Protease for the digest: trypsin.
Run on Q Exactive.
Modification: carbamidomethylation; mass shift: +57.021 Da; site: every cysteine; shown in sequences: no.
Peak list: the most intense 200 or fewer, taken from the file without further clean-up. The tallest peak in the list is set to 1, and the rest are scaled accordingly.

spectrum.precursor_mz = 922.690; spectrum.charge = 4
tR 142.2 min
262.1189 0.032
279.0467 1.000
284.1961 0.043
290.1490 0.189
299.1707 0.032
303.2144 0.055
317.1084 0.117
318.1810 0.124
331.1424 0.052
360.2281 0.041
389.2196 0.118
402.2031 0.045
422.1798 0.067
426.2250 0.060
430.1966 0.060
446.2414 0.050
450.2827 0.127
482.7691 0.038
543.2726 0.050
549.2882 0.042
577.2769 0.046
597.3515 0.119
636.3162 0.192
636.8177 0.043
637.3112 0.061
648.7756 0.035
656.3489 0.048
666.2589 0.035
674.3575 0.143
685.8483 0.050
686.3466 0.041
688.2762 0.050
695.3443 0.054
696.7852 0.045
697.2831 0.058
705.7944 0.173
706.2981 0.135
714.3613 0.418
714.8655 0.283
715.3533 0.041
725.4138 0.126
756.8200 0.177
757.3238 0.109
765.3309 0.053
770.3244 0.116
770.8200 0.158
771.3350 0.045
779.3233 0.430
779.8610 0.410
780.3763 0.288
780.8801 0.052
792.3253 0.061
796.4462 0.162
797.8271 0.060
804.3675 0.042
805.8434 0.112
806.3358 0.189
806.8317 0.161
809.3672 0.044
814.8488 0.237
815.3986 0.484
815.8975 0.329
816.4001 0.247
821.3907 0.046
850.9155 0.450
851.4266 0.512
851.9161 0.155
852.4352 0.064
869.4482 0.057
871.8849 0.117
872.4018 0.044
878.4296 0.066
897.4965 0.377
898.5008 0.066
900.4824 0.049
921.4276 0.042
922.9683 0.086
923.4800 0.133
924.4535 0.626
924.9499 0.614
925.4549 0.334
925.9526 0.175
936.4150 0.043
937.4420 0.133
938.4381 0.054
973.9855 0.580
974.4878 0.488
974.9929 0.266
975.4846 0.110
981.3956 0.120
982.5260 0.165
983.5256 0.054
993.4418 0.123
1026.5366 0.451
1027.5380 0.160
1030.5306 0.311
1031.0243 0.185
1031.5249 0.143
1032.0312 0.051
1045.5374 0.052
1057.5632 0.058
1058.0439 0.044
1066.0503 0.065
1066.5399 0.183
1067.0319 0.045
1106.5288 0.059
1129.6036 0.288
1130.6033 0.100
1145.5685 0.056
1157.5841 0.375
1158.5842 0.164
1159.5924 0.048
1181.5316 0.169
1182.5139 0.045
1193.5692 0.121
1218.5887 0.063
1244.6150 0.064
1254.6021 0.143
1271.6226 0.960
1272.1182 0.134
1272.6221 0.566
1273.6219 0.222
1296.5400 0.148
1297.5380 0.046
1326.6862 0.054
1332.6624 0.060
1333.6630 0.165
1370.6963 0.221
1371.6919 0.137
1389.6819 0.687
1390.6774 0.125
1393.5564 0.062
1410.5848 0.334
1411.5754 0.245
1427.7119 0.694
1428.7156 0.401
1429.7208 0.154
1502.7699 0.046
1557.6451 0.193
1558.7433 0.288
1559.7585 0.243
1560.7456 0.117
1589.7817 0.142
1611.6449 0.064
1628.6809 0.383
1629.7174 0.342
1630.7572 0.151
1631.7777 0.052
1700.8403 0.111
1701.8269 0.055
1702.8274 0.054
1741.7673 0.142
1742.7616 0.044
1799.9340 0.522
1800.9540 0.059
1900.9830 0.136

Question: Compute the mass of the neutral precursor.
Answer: The expression (m/z − 1.00728) × 4 evaluates to 3686.731 Da.

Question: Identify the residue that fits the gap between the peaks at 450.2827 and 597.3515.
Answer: The two peaks differ by 147.0688; this matches phenylalanine (F), residue mass 147.0684.

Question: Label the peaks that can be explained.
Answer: 303.2144 is y2 +KR, 450.2827 is y3 +F, 597.3515 is y4 +F, 725.4138 is y5 +Q, 796.4462 is y6 +A, 897.4965 is y7 +T, 1026.5366 is y8 +E, 1157.5841 is y9 +M, 1271.6226 is y10 +N, 636.3162 is y10^2+, 1370.6963 is y11 +V, 685.8483 is y11^2+, 1427.7119 is y12 +G, 714.3613 is y12^2+, 1558.7433 is y13 +M, 815.3986 is y14^2+ +A, 1700.8403 is y15 +A, 850.9155 is y15^2+, 924.4535 is y16^2+ +F, 973.9855 is y17^2+ +V, 1030.5306 is y18^2+ +I, 1066.0503 is y19^2+ +A, 317.1084 is b3 +SDN, 430.1966 is b4 +L, 543.2726 is b5 +L, 937.4420 is b8 +EHQ, 1296.5400 is b11 +EDD, 648.7756 is b11^2+, 1410.5848 is b12 +N, 705.7944 is b12^2+, 1557.6451 is b13 +F, 779.3233 is b13^2+, 1628.6809 is b14 +A, 814.8488 is b14^2+, 1741.7673 is b15 +I, 1254.6021 is y10-17, 1393.5564 is b12-17, 696.7852 is b12-18^2+, 697.2831 is b12-17^2+, 770.3244 is b13-18^2+, 770.8200 is b13-17^2+, 1611.6449 is b14-17, 805.8434 is b14-18^2+, 806.3358 is b14-17^2+, 262.1189 is internal-NF, 284.1961 is internal-AIV, 290.1490 is internal-FAA, 318.1810 is internal-VFA, 331.1424 is internal-AAMG, 360.2281 is internal-IVF, 389.2196 is internal-VFAA, 446.2414 is internal-NFAI, 636.8177 is y10^2+ iso1, 686.3466 is y11^2+ iso1, 706.2981 is b12^2+ iso1, 714.8655 is y12^2+ iso1, 806.8317 is b14-17^2+ iso1, 815.8975 is y14^2+ iso1, 816.4001 is y14^2+ iso2, 898.5008 is y7 iso1, 924.9499 is y16^2+ iso1, 925.4549 is y16^2+ iso2, 925.9526 is y16^2+ iso3, 938.4381 is b8 iso1, 974.4878 is y17^2+ iso1, 974.9929 is y17^2+ iso2, 1027.5380 is y8 iso1, 1031.0243 is y18^2+ iso1, 1031.5249 is y18^2+ iso2, 1032.0312 is y18^2+ iso3, 1158.5842 is y9 iso1, 1159.5924 is y9 iso2, 1272.6221 is y10 iso1, 1273.6219 is y10 iso2, 1297.5380 is b11 iso1, 1371.6919 is y11 iso1, 1428.7156 is y12 iso1, 1429.7208 is y12 iso2, 1559.7585 is y13 iso1, 1742.7616 is b15 iso1

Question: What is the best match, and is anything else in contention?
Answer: SDNLLEHQEDDNFAIVFAAMGVNMETAQFFKR
Posterior probability: 0.99

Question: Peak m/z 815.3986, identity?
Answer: m/z 815.3986 corresponds to y14^2+, i.e. the last 14 residues (AMGVNMETAQFFKR), charge 2+.

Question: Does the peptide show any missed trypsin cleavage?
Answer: The chain stayed uncut after K31, which makes 1.

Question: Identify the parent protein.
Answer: V-type proton ATPase subunit B2 (VHA-B2, Q9SZN1), residues 192 to 223 (not unique: other genes encoding it, 2).

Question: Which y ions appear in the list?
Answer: y2, y3, y4, y5, y6, y7, y8, y9, y10, y11, y12, y13, y14, y15, y16, y17, y18 and y19.